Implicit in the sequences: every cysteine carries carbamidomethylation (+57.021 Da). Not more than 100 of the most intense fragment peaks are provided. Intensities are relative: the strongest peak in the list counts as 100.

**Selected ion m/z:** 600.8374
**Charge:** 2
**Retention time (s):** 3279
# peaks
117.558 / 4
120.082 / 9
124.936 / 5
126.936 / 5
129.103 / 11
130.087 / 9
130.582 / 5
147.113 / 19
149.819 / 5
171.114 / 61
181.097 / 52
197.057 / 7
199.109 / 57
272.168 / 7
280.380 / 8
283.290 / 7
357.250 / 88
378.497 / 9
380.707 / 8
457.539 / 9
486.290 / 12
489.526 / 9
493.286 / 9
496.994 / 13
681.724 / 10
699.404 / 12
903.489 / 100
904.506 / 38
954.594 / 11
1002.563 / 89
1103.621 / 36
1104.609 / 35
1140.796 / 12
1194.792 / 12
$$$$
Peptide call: PTVGFNVEPLK (firm)
Modified residues: none
Molecular formula: C56H89N13O16
Intensity explained: 71%
Bond coverage: 7 of 10
Protein: ADP-ribosylation factor-like protein 11 (ARL11, Q969Q4)
Residues: 42-52
Peak identities: y8 = 903.489, y9 = 1002.563, y3 = 357.250, a2 = 171.114, b2 = 199.109, b2-18 = 181.097, y10 = 1103.621, y1 = 147.113, y4 = 486.290, y6 = 699.404, y1-18 = 129.103, y1-17 = 130.087, immonium F = 120.082

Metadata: The sample is from Homo sapiens. Dissociation method: HCD.